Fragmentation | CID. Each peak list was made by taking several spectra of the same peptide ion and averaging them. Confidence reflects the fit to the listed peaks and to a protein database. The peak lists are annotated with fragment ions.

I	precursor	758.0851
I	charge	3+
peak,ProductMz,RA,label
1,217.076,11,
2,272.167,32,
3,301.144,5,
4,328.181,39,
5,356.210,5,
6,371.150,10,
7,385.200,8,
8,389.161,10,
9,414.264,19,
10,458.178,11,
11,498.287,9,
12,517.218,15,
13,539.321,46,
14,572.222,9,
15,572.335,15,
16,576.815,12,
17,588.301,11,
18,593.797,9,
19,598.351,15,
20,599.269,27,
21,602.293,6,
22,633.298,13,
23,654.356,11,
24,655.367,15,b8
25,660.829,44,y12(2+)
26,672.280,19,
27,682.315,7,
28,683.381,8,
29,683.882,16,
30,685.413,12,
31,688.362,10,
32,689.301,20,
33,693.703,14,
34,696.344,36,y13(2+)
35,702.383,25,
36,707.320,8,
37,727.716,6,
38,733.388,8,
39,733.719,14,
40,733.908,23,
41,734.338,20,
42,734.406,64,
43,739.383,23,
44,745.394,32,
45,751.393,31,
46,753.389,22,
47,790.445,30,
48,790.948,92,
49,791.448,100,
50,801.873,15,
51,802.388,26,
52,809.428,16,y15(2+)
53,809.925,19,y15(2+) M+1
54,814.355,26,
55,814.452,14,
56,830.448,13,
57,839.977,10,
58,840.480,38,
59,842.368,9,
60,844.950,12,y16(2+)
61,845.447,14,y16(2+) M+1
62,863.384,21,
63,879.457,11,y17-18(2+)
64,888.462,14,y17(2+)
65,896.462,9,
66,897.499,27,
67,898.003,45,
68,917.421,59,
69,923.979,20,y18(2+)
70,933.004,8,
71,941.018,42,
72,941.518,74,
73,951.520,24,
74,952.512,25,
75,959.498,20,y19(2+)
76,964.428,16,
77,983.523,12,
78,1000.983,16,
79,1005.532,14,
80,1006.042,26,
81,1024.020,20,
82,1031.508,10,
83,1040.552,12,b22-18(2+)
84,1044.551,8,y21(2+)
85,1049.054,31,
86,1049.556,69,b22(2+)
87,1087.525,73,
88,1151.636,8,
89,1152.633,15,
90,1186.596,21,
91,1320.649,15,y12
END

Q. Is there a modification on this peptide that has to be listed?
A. Nope.

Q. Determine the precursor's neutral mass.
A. Result 2271.233 Da; calc: (m/z − 1.00728) × 3.

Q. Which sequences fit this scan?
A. LAGIAASALLAPADGQIHEGQLR 0.99

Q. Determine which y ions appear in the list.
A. y12, y13, y15, y16, y17, y18, y19 and y21.